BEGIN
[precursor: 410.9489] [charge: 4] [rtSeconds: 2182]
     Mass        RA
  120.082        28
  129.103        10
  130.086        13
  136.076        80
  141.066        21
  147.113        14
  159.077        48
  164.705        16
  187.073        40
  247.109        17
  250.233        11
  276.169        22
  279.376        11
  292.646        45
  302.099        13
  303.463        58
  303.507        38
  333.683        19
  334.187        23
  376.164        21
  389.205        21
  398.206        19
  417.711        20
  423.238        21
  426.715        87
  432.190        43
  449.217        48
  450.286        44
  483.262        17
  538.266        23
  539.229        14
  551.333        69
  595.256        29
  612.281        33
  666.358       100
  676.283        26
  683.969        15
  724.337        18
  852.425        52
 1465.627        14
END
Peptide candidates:
  M[+15.9949]LHDYIGEDTFRK [0.99]
PTMs: oxidation on M1; Formula: C72H109N19O23S; Monoisotopic mass: 1639.7664 Da; Error: +0.0 ppm; Cleavages seen: 7 of 12
Annotated peaks: 147.113 [y(1)], 450.286 [y(3)], 551.333 [y(4)], 276.169 [y(4)²⁺], 666.358 [y(5)], 333.683 [y(5)²⁺], 398.206 [y(6)²⁺], 852.425 [y(7)], 426.715 [y(7)²⁺], 483.262 [y(8)²⁺], 676.283 [b(5)], 129.103 [y(1)-H2O], 130.086 [y(1)-NH3], 389.205 [y(6)-H2O²⁺], 417.711 [y(7)-H2O²⁺], 334.187 [b(3)-CH4SO], 449.217 [b(4)-CH4SO], 612.281 [b(5)-CH4SO], 159.077 [internal GE-CO], 187.073 [internal GE], 302.099 [internal GED], 120.082 [imm. F], 136.076 [imm. Y]

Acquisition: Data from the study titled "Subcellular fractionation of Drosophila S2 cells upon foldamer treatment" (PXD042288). The material is from Drosophila melanogaster. Cells were separated with a subcellular protein fractionation kit with an adapted MNase step, then digested by iST with SP3. Peptides were run on nanoLC C18 with a 50-min gradient and DDA on a Q Exactive HF or Orbitrap Exploris 480. Experimental condition: material: cultured cells; medium: Schneider's Drosophila medium; time: 48 h. Enzyme: trypsin. Spectra were recorded on Q Exactive HF using HCD fragmentation.